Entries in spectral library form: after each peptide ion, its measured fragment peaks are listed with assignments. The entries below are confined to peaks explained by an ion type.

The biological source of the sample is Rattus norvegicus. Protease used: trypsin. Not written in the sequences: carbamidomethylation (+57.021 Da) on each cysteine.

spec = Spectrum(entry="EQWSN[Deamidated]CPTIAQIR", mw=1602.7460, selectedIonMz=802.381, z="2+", mz=[102.055, 159.092, 175.119, 240.098, 258.109, 416.264, 487.298, 798.482, 1073.539, 1160.574, 1346.646], RelativeIntensity=[20, 100, 32, 40, 35, 13, 33, 84, 26, 55, 25], ion=["a1", "W immonium", "y1", "b2-H2O", "b2", "y3", "y4", "y7", "y9", "y10", "y11"])
Chance of being right: 98%

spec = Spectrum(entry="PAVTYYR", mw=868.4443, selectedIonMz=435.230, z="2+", mz=[136.076, 141.102, 143.118, 158.092, 169.097, 171.113, 175.119, 201.123, 272.160, 321.155, 484.219, 602.294, 701.362, 772.398], RelativeIntensity=[67, 100, 12, 11, 77, 17, 47, 9, 11, 30, 9, 35, 41, 61], ion=["Y immonium", "a2", "int(AV-CO)", "y1-NH3", "b2", "int(AV)", "y1", "int(VT)", "int(AVT)", "y2-NH3", "y3-NH3", "y4", "y5", "y6"])
Chance of being right: 98%

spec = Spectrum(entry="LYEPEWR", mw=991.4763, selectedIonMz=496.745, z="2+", mz=[102.055, 136.076, 159.092, 175.119, 199.107, 227.103, 249.160, 277.155, 344.172, 361.199, 570.266, 587.294, 698.324, 716.335, 879.398], RelativeIntensity=[8, 100, 11, 20, 8, 7, 45, 9, 8, 36, 6, 40, 7, 14, 10], ion=["E immonium", "Y immonium", "W immonium", "y1", "int(EP-CO)", "int(EP)", "a2", "b2", "y2-NH3", "y2", "y4-NH3", "y4", "y5-H2O", "y5", "y6"])
Chance of being right: 99%